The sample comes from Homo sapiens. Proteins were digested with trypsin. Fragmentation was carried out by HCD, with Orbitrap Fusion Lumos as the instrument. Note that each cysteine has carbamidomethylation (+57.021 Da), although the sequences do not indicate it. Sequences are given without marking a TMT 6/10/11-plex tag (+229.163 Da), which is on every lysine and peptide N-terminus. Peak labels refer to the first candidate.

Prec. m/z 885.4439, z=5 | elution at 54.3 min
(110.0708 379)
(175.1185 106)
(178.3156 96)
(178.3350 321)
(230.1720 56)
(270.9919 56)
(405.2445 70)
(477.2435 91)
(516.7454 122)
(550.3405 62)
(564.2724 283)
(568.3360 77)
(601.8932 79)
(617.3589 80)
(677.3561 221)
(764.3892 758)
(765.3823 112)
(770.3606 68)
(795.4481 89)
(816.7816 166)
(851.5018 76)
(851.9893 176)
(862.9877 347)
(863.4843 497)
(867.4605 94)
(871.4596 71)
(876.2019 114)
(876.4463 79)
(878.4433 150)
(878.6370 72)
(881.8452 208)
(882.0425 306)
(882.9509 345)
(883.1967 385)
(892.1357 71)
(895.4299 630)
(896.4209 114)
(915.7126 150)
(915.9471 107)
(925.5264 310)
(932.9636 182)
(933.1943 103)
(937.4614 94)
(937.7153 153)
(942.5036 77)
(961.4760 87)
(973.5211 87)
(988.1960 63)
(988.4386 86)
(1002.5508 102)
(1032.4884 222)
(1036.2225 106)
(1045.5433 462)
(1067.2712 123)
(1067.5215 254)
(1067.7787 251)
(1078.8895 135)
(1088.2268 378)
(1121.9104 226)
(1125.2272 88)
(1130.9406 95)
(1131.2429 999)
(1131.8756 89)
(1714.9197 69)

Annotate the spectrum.
  175.1185 y1
  477.2435 y5
  564.2724 y6
  677.3561 y7
  764.3892 y8
  895.4299 y9
  1032.4884 y10
  516.7454 y10^2
  988.4386 y18^2
  601.8932 b4^2
  795.4481 b7^2
  851.9893 b8^2
  568.3360 b8^3
  925.5264 b9^2
  617.3589 b9^3
  816.7816 b14^3
  892.1357 b16^3
  973.5211 b18^3
  1045.5433 b20^3
  1088.2268 b21^3
  1131.2429 b22^3
  881.8452 precursor-H2O^5
  882.0425 precursor-NH3^5
  110.0708 immonium H
  230.1720 whole tag

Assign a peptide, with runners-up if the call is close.
KEKEEEELFPESERPEMLSEQEHMSISGSSAR [very strong, 99%]